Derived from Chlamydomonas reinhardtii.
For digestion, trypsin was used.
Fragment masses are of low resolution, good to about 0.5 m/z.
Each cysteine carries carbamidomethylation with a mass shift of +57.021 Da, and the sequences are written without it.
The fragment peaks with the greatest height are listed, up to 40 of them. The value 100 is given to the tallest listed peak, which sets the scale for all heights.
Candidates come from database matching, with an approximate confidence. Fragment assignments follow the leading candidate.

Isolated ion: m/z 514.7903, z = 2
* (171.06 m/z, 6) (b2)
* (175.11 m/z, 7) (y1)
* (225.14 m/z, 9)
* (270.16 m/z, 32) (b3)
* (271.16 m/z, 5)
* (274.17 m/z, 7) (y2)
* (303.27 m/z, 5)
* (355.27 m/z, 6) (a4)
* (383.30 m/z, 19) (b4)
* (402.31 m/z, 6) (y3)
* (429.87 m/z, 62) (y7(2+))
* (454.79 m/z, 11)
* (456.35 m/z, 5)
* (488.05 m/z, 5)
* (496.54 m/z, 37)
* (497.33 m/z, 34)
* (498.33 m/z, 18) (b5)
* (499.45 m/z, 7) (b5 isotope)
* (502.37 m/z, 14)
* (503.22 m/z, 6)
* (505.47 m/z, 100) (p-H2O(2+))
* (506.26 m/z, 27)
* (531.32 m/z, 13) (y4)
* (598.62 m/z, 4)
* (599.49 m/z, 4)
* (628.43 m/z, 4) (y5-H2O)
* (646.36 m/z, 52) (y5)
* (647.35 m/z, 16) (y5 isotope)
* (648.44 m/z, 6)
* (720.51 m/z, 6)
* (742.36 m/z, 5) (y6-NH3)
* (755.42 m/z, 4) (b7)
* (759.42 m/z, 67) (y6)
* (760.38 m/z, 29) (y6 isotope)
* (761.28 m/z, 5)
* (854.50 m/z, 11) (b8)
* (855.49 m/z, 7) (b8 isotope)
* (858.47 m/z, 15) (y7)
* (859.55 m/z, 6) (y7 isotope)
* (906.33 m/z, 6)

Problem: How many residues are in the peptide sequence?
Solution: Peptide length = 9 residues.

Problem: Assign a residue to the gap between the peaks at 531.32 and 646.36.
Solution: Gap 115.04: aspartate (D), residue mass 115.03.

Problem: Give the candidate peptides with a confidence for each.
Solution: GLVLDEQVR (0.99)

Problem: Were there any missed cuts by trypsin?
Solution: None were missed.

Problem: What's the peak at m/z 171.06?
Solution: The m/z 171.06 peak is b2, meaning the first 2 residues (GL), charge 1+.